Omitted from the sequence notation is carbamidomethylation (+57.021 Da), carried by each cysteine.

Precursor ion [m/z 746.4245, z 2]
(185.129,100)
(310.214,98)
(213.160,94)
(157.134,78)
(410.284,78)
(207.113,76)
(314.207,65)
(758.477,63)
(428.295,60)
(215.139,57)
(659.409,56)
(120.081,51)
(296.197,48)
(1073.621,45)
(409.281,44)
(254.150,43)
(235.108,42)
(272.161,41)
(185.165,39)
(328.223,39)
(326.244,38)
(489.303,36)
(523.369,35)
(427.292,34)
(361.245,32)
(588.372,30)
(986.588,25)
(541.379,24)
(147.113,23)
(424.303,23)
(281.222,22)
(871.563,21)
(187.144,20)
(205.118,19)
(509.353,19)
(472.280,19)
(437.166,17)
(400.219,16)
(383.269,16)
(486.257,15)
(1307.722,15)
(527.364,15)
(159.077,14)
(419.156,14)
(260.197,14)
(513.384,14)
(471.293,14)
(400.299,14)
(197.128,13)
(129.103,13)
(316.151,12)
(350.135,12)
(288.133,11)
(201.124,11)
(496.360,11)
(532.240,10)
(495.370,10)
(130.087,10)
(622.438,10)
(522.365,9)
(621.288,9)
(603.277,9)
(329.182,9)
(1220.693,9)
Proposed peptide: IASFSDIVAVQTLK
Conf.: almost certain, 99%
Close rivals: none
Modifications: none
Bond coverage: 12 of 13
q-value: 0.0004
Stretches of unproven order: I1-A2
What each peak is: immonium F 120.081, y1-H2O 129.103, y1-NH3 130.087, y1 147.113, a2 157.134, b2 185.129, b3-H2O 254.150, y2 260.197, b3 272.161, int(SDI) 316.151, int(VQT) 329.182, int(FSD) 350.135, y3 361.245, int(AVQT) 400.219, int(SFSD) 437.166, y4-H2O 471.293, y4-NH3 472.280, y4 489.303, y5 588.372, b6-H2O 603.277, b6 621.288, y6 659.409, y7 758.477, y8 871.563, y9 986.588, y10 1073.621, y11 1220.693, y12 1307.722

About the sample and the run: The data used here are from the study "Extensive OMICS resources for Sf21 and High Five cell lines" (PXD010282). The study covers Spodoptera frugiperda and Trichoplusia ni. The sample: strain: Sf21; material: cells; extract: tryptic peptides, high pH reversed-phase prefractionated; method: MaxQuant Andromeda peak list, HCD FTMS. Digested with trypsin. Fragments with a clear isotope pattern were recalculated as singly charged ions.